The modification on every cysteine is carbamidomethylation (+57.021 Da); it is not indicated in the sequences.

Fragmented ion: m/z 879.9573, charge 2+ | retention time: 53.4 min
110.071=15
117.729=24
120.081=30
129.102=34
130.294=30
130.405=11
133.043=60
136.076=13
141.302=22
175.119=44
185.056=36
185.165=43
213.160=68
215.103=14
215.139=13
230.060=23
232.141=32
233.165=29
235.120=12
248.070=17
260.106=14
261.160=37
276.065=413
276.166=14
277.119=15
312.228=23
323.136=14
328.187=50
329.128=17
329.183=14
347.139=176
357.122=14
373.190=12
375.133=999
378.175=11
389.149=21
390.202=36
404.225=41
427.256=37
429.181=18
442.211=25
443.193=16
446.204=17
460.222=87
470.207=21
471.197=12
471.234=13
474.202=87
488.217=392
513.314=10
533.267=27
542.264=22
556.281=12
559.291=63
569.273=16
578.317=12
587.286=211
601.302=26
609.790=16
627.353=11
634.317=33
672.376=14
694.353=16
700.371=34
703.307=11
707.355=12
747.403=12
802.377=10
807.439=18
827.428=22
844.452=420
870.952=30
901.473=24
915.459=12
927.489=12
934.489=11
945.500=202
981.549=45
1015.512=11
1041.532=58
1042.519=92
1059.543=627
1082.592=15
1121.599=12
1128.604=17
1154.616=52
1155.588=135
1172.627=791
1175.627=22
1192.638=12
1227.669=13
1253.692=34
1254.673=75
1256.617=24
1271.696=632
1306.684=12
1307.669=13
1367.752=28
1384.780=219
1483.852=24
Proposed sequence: CDVIVINTPLTEQTR, high
Modified residues: only the fixed ones | Backbone bonds with an ion: 13 of 14 | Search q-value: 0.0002 | Measured neutral mass: 1757.900 Da
Matched peaks: 133.043 a1 | 175.119 y1 | 185.165 internal-VI-CO | 213.160 internal-VI | 215.103 internal-DV | 215.139 internal-LT | 248.070 a2 | 276.065 b2 | 276.166 y2 | 312.228 internal-VIV | 328.187 internal-DVI | 329.183 internal-INT | 347.139 a3 | 357.122 b3-H2O | 375.133 b3 | 404.225 y3 | 427.256 internal-DVIV | 460.222 a4 | 470.207 b4-H2O | 488.217 b4 | 533.267 y4 | 559.291 a5 | 569.273 b5-H2O | 587.286 b5 | 634.317 y5 | 672.376 a6 | 700.371 b6 | 747.403 y6 | 827.428 y7-NH3 | 844.452 y7 | 870.952 parent-H2O^2 | 915.459 b8 | 927.489 y8-H2O | 945.500 y8 | 1041.532 y9-H2O | 1042.519 y9-NH3 | 1059.543 y9 | 1154.616 y10-H2O | 1172.627 y10 | 1253.692 y11-H2O | 1254.673 y11-NH3 | 1271.696 y11 | 1367.752 y12-NH3 | 1384.780 y12 | 1483.852 y13

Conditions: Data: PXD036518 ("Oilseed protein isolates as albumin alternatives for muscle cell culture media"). Sample conditions: organism: Glycine max; material: soybean protein isolate; extract: alkaline extraction, acid precipitation, soluble at pH 7.2, ultrafiltration 3 kDa. The proteins underwent trypsin digestion. Run on Orbitrap Exploris 480, fragmented with HCD.